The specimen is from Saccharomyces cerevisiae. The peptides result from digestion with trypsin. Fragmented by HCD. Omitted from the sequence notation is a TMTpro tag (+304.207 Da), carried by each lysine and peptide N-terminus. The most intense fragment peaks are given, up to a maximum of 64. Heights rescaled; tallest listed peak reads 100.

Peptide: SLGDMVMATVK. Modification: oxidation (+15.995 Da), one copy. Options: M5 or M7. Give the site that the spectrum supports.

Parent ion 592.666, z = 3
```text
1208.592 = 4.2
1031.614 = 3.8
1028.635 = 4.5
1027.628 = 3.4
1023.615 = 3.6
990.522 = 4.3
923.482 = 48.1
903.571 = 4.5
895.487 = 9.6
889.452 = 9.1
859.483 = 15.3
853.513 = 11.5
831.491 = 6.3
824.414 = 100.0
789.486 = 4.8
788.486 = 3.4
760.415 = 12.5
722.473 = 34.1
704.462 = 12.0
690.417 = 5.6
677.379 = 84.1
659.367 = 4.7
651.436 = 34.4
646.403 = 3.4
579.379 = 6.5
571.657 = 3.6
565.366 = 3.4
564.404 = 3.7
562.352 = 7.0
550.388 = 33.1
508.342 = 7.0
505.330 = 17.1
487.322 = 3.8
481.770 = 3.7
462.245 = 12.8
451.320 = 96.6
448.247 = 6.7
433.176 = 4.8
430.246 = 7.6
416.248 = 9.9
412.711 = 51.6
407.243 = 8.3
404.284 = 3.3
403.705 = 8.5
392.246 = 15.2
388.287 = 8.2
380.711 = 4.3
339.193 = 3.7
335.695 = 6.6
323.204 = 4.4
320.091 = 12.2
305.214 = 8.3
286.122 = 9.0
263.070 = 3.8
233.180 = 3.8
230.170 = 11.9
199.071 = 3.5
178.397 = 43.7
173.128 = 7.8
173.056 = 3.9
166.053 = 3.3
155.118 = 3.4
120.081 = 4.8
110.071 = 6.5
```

The site of modification is M5; the peptide is SLGDM[Oxidation]VMATVK. Checked against b5 at 824.414, y5 at 853.513 and b6 at 923.482: M5 fits, no fit for M7.

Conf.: almost certain, 99%
Annotated peaks: 824.414 -> b5, 451.320 -> y1, 677.379 -> b4, 923.482 -> b6, 651.436 -> y3, 722.473 -> y4, 550.388 -> y2, 505.330 -> b2, 859.483 -> b6-64, 392.246 -> b1, 760.415 -> b5-64, 320.091 -> GDM[Oxidation] internal, 704.462 -> y4-18, 853.513 -> y5, 895.487 -> a6, 305.214 -> intact tag, 562.352 -> b3, 433.176 -> LGDM[Oxidation] internal, 659.367 -> b4-18, 990.522 -> b7-64, 1208.592 -> b9-18, 173.056 -> GD internal, 487.322 -> b2-18, 263.070 -> DM[Oxidation] internal